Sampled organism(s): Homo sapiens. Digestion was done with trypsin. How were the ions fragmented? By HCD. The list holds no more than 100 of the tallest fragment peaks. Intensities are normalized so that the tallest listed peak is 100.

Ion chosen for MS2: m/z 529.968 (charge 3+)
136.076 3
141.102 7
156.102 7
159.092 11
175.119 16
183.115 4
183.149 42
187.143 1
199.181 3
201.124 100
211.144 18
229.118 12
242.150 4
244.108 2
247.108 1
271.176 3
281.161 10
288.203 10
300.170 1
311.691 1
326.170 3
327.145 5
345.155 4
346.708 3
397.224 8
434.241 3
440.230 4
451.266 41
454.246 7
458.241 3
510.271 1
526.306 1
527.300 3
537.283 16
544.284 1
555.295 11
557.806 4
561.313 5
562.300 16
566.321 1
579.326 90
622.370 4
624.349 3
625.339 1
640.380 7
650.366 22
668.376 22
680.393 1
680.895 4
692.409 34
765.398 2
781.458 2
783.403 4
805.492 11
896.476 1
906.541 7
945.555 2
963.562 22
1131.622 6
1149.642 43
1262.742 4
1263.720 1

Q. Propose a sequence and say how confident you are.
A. {"DIPIWGTLIQYIR": 0.99}

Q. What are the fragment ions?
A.
136.076 immonium Y
159.092 immonium W
175.119 y1
183.149 int. IP-CO
201.124 a2
211.144 int. IP
229.118 b2
242.150 int. IQ
244.108 int. WG
271.176 y2-NH3
288.203 y2
300.170 int. IW
326.170 b3
327.145 int. WGT-H2O
345.155 int. WGT
346.708 y5++
397.224 int. PIW
434.241 y3-NH3
451.266 y3
454.246 int. PIWG
458.241 int. IWGT
555.295 int. PIWGT
561.313 y4-H2O
562.300 y4-NH3
566.321 y9-H2O++
579.326 y4
625.339 b5
668.376 int. PIWGTL
680.393 y11++
692.409 y5
765.398 b7-H2O
783.403 b7
805.492 y6
906.541 y7
945.555 y8-H2O
963.562 y8
1131.622 y9-H2O
1149.642 y9

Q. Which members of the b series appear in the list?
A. b2, b3, b5 and b7.

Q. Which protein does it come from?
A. Lysophosphatidylcholine acyltransferase 1 (LPCAT1, Q8NF37), residues 159 to 171.